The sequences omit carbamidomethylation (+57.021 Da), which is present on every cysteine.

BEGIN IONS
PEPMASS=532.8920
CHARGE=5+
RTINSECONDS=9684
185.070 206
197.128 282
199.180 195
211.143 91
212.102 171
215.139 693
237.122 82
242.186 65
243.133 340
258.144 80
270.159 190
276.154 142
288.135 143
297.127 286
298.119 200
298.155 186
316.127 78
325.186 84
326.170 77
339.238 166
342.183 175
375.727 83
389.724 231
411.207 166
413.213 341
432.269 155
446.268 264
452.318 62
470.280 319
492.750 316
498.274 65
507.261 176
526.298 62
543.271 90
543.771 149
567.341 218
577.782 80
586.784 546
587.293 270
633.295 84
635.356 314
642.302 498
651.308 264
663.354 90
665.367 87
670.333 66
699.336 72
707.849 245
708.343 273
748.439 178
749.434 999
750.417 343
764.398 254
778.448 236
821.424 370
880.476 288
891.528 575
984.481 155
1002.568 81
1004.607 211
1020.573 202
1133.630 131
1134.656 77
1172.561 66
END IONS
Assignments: 215.139 = a2 | 586.784 = y10^2 | 642.302 = y11-H2O^2 | 821.424 = y7 | 413.213 = y3 | 243.133 = b2 | 492.750 = y8^2 | 651.308 = y11^2 | 764.398 = y6 | 707.849 = y12^2 | 1020.573 = b9 | 339.238 = int(IKP) | 984.481 = y8 | 276.154 = y2 | 663.354 = y5 | 543.271 = y9^2 | 325.186 = int(IPN) | 1002.568 = b9-H2O | 577.782 = y10-H2O^2 | 258.144 = y2-H2O | 326.170 = int(PDI) | 699.336 = y12-NH3^2 | 1172.561 = y10 | 526.298 = y4
Hits: {"EIPNIKPDILIIESTYGTHIHEK": "99%"}
Modified residues: none
Chemical formula: C121H194N30O37
Calculated mass: 2659.4221 Da
Precursor mass error: +0.6 ppm
Backbone bonds with an ion: 13 of 22
Protein's organism: Homo sapiens
Measured neutral mass: 2659.424 Da
Order taken from the database: E1-I2, P3-I9, E22-K23

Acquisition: This sample is of Homo sapiens origin. Sample details: strain: K562; treatment: none (nuclear proteome); extract: nuclear extract, FASP digest; method: label-free, SAX fractionation; fraction: SAX pH 5. The peptide ions were fragmented by HCD.